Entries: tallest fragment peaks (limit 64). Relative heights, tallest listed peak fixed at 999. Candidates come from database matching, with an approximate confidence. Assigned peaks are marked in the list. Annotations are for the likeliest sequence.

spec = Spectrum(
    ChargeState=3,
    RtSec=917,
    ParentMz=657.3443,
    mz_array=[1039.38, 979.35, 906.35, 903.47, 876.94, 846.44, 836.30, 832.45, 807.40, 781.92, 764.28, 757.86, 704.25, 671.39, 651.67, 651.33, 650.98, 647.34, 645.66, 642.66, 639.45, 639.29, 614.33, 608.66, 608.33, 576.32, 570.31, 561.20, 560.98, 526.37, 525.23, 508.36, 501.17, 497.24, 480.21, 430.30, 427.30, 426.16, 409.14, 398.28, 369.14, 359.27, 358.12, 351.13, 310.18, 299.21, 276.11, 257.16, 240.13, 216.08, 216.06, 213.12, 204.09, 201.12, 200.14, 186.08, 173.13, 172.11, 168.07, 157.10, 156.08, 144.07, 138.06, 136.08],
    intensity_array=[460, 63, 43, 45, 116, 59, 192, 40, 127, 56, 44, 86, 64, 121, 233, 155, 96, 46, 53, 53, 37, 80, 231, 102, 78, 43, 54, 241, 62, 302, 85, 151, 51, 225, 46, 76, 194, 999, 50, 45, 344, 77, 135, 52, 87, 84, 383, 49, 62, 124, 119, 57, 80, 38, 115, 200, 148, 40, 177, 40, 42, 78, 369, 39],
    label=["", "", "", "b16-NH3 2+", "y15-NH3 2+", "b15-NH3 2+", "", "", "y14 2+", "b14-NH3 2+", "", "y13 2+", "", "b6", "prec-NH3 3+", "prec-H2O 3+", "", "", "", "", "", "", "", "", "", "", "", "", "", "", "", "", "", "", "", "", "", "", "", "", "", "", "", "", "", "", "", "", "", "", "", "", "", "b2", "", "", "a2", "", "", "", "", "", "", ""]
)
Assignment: SIRVTNPNGRLRSQENE
How sure: probable
Formula: C79H136N30O29
Calculated mass: 1969.0089 Da
Precursor mass error: +1.1 ppm
Cleavages seen: 4 of 16
Protein match: 60S ribosomal protein L32 (HERILL_LOCUS15353, A0A411NQC4)

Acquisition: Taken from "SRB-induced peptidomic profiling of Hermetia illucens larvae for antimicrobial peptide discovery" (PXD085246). The sample was prepared from Hermetia illucens. Whole larvae collected 24 h after injection were ground in liquid nitrogen and lysed in 8 M urea with protease inhibitor, sonicated and centrifuged; peptides were collected by ultrafiltration and analysed by EASY-nLC 1200 nanoLC-MS/MS on a Q Exactive HF-X. Recorded for this sample: material: whole larvae; time: fifth-instar larvae, 24 h after challenge; treatment: untreated control; extract: 8 M urea lysate, ultrafiltration filtrate (peptides). There was no protease digestion in this experiment. How were the spectra acquired? On Q Exactive HF-X, using HCD.